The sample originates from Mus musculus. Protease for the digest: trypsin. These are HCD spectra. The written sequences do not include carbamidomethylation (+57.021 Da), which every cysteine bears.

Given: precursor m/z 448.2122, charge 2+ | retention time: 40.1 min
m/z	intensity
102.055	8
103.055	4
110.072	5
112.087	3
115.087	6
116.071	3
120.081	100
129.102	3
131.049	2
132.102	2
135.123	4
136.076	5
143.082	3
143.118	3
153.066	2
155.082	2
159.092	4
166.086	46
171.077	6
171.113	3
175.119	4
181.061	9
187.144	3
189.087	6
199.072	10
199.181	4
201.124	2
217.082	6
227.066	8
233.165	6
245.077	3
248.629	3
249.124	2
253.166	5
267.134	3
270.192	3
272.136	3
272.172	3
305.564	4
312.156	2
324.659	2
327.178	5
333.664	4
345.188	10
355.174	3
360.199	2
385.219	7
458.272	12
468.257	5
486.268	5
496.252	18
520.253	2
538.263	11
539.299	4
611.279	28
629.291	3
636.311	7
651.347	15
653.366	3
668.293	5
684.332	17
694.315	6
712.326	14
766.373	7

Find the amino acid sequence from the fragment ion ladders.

A precursor at m/z 448.2122 with charge 2+ means a neutral mass of 894.410 Da.

Reading the y ions from the C-terminus, with water plus a proton (19.018) as the start:
y1 166.086: +147.068 = F
y2 267.134: +101.048 = T
y4 538.263: +271.129 = a gap consistent with D + R
y5 651.347: +113.084 = L/I
y6 766.373: +115.026 = D
Gap between the last y ion and the whole peptide (MH+): 129.04 = E

b ladder, starting at 1.007 for a proton, read from the N-terminus:
b2 245.077: +244.070 = a gap consistent with D + E, or M(+15.99) + P
b ion 629.291: +384.214 = a gap, left open
From the last b ion to the whole peptide (MH+, less water): 248.12 = a gap consistent with F + T

Combined: EDL<271.129>TF. These steps give only the mass of each gap. Read L as L or I.

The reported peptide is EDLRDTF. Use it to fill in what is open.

- RD: calculated 271.128, observed 271.129
The peptide's calculated mass is 894.408 Da.

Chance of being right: 98%
Ion assignments: 166.09 -> y1 +F, 267.13 -> y2 +T, 538.26 -> y4 +RD, 651.35 -> y5 +L, 766.37 -> y6 +D, 245.08 -> b2 +ED, 629.29 -> b5 +LRD, 249.12 -> y2-H2O, 520.25 -> y4-H2O, 227.07 -> b2-H2O, 496.25 -> b4-H2O, 248.63 -> b4-H2O 2+, 611.28 -> b5-H2O, 712.33 -> b6-H2O, 102.06 -> a1, 217.08 -> a2, 270.19 -> LR internal, 272.14 -> RD internal, 385.22 -> DLR internal, 486.27 -> LRDT internal, 112.09 -> immonium R-NH3, 120.08 -> immonium F